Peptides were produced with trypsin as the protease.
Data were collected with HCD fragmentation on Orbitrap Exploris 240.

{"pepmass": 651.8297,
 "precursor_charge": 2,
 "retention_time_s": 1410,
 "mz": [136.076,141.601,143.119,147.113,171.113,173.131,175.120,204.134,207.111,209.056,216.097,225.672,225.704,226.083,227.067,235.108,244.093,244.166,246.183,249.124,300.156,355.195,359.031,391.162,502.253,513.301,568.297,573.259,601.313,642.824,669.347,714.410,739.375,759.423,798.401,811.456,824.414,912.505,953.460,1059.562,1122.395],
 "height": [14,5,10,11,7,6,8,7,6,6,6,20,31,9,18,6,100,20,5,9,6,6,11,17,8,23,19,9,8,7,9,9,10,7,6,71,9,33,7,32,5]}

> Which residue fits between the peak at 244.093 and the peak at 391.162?
The match is phenylalanine (F): gap 147.069, residue mass 147.068.

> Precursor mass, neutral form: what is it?
1301.645 Da, which is the difference m/z − 1.00728 multiplied by 2.

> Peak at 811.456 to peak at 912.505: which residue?
The gap comes to 101.049. The residue that fits is threonine (T), residue mass 101.048.

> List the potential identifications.
DQFTPLVEEPK 99%

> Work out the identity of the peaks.
m/z 147.113: y1
m/z 216.097: a2
m/z 226.083: b2-18
m/z 227.067: b2-17
m/z 244.093: b2
m/z 244.166: y2
m/z 249.124: int(FT)
m/z 355.195: y3-18
m/z 391.162: b3
m/z 502.253: y4
m/z 568.297: int(PLVEE)
m/z 642.824: precursor-18^2+
m/z 714.410: y6
m/z 811.456: y7
m/z 912.505: y8

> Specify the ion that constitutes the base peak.
m/z 244.093 = b2; the first 2 residues (DQ), charge 1+.

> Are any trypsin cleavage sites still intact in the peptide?
There are none.

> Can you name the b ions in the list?
b2 and b3.

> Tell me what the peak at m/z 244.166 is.
The peak at m/z 244.166 is assigned to y2, which represents the last 2 residues (PK), charge 1+.